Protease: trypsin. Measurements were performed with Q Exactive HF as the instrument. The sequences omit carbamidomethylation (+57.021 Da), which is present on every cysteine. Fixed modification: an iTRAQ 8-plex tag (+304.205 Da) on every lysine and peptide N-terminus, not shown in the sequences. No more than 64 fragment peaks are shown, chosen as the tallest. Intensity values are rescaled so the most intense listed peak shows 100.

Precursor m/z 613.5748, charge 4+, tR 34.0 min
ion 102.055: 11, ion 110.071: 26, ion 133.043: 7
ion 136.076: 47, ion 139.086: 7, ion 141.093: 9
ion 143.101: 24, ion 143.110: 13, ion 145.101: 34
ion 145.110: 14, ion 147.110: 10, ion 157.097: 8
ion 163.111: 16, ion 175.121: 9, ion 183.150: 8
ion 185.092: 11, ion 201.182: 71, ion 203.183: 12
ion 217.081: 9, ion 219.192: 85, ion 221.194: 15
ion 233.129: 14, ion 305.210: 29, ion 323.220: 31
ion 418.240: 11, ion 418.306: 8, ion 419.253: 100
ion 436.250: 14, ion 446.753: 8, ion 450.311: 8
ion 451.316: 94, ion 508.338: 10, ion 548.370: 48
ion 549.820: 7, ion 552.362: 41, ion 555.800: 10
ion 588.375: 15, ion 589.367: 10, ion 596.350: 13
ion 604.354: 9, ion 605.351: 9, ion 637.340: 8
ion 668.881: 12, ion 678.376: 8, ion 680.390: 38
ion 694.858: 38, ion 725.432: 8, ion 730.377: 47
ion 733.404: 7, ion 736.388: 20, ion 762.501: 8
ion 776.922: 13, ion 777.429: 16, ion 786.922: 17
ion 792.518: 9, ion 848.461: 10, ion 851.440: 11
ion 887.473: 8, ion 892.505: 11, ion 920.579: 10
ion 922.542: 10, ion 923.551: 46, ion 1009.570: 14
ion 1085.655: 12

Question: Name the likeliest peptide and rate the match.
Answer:
- NPYGYSELIEQQHHK (confident)

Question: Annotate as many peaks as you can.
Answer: 102.06 = imm(E) | 110.07 = imm(H) | 136.08 = imm(Y) | 305.21 = cleaved tag | 419.25 = b1 | 451.32 = y1 | 555.80 = y6 2+ | 588.38 = y2 | 668.88 = y8 2+ | 725.43 = y3 | 733.40 = y9 2+ | 736.39 = b4 | 776.92 = y10 2+ | 777.43 = y10 2+ isotope

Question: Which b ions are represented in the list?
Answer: b1 and b4.

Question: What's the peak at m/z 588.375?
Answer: The signal at m/z 588.375 is annotated y2: the last 2 residues (HK), charge 1+.

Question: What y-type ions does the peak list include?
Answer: y1, y2, y3, y6, y8, y9 and y10.